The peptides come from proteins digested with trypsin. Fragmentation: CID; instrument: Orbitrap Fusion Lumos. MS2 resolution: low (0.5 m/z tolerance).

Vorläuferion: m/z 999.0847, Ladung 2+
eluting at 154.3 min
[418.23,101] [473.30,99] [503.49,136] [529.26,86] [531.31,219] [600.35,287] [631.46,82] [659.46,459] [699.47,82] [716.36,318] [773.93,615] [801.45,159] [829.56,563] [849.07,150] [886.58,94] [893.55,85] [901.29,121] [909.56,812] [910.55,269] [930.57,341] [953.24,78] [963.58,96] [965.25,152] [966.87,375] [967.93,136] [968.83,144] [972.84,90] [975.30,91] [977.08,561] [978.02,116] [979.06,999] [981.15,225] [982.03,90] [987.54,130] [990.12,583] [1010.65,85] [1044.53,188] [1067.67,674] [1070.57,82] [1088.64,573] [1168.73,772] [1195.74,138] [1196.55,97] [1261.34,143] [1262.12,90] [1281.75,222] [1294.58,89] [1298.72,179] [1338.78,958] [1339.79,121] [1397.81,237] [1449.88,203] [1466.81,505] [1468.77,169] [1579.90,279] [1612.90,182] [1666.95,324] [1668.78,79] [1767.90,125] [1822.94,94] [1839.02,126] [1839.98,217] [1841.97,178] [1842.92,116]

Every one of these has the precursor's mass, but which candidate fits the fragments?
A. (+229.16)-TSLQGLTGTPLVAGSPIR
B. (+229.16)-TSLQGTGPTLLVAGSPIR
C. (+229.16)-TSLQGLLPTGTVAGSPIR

(+229.16)-TSLQGLTGTPLVAGSPIR, listed as A.

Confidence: 0.99
Identified fragments: 418.23: b2 | 503.49: a3 | 529.26: y5 | 531.31: b3 | 600.35: y6 | 631.46: a4 | 659.46: b4 | 699.47: y7 or b5-17 | 716.36: b5 | 801.45: a6 | 829.56: b6 | 909.56: y9 | 910.55: y9 iso1 | 930.57: b7 | 987.54: b8 | 990.12: precursor-18^2 | 1010.65: y10 | 1067.67: y11 | 1070.57: b9-18 | 1088.64: b9 | 1168.73: y12 | 1281.75: y13 | 1298.72: b11 | 1338.78: y14 | 1339.79: y14 iso1 | 1397.81: b12 | 1449.88: y15-17 | 1466.81: y15 | 1468.77: b13 | 1579.90: y16 | 1612.90: b15 | 1666.95: y17 | 1822.94: b17